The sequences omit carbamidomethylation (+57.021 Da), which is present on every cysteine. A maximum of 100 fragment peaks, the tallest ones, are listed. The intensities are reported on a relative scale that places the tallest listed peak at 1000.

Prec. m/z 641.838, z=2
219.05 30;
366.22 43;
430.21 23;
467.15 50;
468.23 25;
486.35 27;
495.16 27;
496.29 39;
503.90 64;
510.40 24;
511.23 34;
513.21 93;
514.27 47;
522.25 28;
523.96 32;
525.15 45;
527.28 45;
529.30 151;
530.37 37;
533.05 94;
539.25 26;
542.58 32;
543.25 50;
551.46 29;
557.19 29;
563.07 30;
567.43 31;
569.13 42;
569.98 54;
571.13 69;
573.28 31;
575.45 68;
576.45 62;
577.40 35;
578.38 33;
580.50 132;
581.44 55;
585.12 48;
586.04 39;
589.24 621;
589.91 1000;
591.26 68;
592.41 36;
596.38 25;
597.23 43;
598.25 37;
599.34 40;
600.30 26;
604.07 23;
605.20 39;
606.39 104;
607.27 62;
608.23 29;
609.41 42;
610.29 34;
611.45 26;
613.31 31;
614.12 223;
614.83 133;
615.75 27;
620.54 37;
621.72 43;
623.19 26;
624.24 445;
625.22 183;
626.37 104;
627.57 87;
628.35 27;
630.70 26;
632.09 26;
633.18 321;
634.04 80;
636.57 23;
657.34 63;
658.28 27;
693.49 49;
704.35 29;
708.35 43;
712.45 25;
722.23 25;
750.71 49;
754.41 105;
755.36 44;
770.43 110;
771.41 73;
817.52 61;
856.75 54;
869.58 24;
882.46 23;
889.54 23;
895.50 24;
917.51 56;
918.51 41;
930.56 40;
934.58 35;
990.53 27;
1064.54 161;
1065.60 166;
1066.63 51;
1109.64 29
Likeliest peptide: EGLNVLQYFIS
Match confidence: 90%
PTMs: none
Bonds covered: 6 of 10
Cleavage: one end was not made by the enzyme
Stretches of unproven order: E1-N4, I10-S11
Matched peaks: 633.18 parent-H2O++, 1064.54 b9, 529.30 y4, 770.43 y6, 754.41 b7, 626.37 b6, 513.21 b5, 657.34 y5, 917.51 b8, 755.36 b7 iso1, 366.22 y3, 609.41 b6-NH3, 918.51 b8 iso1, 496.29 b5-NH3, 530.37 y4 iso1, 511.23 y4-H2O, 219.05 y2, 658.28 y5 iso1, 869.58 y7

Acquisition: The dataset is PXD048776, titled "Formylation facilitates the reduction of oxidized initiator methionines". Sample source (organism): Escherichia coli. In vitro reduction of oxidized formylated substrate by MsrA or MsrB; peptides analysed on a 30 cm C18 nanoLC column with an Easy nLC-1200 coupled to an Orbitrap Fusion Lumos, positive mode, data-dependent acquisition with CID ion-trap MS2. Experimental condition: method: C18 nanoLC, Orbitrap Fusion Lumos, positive mode, DDA CID. Proteins were proteolysed with trypsin. Peptides were fragmented with CID. MS2 resolution: low (0.5 m/z tolerance).